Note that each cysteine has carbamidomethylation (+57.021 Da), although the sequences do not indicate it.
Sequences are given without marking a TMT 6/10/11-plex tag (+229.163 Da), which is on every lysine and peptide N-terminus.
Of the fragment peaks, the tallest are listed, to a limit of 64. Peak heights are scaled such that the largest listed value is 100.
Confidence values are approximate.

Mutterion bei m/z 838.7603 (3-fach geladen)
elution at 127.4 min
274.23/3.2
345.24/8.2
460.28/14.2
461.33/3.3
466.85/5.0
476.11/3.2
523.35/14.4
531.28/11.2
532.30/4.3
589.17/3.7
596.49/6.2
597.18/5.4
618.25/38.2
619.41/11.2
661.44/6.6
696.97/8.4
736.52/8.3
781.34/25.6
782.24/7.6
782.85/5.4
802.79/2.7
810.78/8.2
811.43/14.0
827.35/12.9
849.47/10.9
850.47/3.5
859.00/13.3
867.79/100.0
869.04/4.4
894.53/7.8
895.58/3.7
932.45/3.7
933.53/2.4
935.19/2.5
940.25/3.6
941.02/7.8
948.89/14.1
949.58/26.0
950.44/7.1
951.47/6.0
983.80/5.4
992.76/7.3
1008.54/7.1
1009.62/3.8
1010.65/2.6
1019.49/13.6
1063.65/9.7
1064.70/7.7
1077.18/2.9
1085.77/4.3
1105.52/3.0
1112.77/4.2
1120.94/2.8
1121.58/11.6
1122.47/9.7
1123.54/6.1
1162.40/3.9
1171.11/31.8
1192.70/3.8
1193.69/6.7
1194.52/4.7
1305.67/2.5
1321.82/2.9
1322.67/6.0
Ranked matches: {"STGNFLTLEEANNLYSADAVR": 0.99}
PTMs: only the fixed ones
Formula: C106[13C]4H173N28[15N]O38
Protein: leucine--tRNA ligase (PAPYR_1880, A0ABQ8URH5)
Position in protein: 754-774
Precursor neutral mass: 2513.259 Da
Stretches of unproven order: S1-F5, V20-R21
Fragment ions:
ion	m/z
y2	274.23
y3	345.24
y4	460.28
y4 M+1	461.33
y5	531.28
y5 M+1	532.30
y6	618.25
y6 M+1	619.41
b10++	661.44
b11++	696.97
b5	736.52
y7	781.34
y7 M+1	782.24
y14++	782.85
b13++	810.78
b6	849.47
b6 M+1	850.47
b14++	867.79
y8	894.53
y8 M+1	895.58
b7-H2O	932.45
b15++	948.89
y9	1008.54
y9 M+1	1009.62
b17-H2O++ or b17-NH3++	1019.49
b8	1063.65
b8 M+1	1064.70
b18++	1085.77
b9	1192.70
y11	1193.69
y11 M+1	1194.52
b10	1321.82
y12	1322.67

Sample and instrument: The sample derives from Paratrimastix pyriformis. The sample: material: cells; tmt channels: differential centrifugation subcellular fractions (LOPIT). The digestion used trypsin. Mass spectrometer Orbitrap Fusion, fragmentation CID. MS2 resolution: low (0.5 m/z tolerance).